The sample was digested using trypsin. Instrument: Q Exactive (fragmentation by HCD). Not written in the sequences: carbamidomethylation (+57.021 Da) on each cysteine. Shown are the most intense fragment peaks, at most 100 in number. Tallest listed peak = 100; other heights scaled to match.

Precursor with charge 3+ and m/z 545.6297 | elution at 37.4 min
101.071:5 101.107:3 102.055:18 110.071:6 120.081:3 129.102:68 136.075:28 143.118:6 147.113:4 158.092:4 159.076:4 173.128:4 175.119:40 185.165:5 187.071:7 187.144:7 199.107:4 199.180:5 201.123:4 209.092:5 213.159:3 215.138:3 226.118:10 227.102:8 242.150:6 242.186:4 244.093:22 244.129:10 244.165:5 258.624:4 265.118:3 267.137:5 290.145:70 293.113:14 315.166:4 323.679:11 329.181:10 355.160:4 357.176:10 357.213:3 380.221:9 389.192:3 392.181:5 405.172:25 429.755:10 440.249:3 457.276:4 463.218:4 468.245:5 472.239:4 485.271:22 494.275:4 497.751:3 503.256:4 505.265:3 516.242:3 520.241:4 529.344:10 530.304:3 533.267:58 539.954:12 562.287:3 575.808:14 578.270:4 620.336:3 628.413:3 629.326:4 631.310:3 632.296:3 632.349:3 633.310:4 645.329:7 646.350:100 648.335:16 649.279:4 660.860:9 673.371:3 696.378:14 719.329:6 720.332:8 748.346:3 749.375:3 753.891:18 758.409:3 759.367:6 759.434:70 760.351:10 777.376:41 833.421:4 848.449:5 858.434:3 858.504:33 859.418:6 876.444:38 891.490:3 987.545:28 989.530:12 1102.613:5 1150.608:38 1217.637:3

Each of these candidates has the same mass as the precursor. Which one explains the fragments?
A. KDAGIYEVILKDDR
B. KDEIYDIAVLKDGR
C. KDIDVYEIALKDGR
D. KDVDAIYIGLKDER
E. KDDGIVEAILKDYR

Choice A (KDAGIYEVILKDDR).

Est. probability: 99%
Fragment matches:
175.119  y1
290.145  y2
405.172  y3
533.267  y4
267.137  y4++
646.350  y5
323.679  y5++
759.434  y6
380.221  y6++
858.504  y7
429.755  y7++
987.545  y8
494.275  y8++
1150.608  y9
575.808  y9++
632.349  y10++
660.860  y11++
696.378  y12++
753.891  y13++
244.129  b2
315.166  b3
485.271  b5
648.335  b6
777.376  b7
389.192  b7++
876.444  b8
989.530  b9
1102.613  b10
673.371  b12++
158.092  y1-NH3
516.242  y4-NH3
258.624  y4-NH3++
629.326  y5-NH3
226.118  b2-H2O
227.102  b2-NH3
355.160  b4-NH3
468.245  b5-NH3
631.310  b6-NH3
759.367  b7-H2O
760.351  b7-NH3
858.434  b8-H2O
859.418  b8-NH3
101.107  a1
457.276  a5
620.336  a6
848.449  a8
539.954  precursor-NH3+++
159.076  int(DA-CO)
185.165  int(VI-CO)
187.071  int(DA)
213.159  int(VI)
242.150  int(AGI)
242.186  int(LK)
244.093  int(DAG)
265.118  int(YE-CO)
293.113  int(YE)
357.176  int(DAGI)
357.213  int(LKD)
392.181  int(YEV)
463.218  int(GIYE)
472.239  int(LKDD)
505.265  int(IYEV)
102.055  immonium E
136.075  immonium Y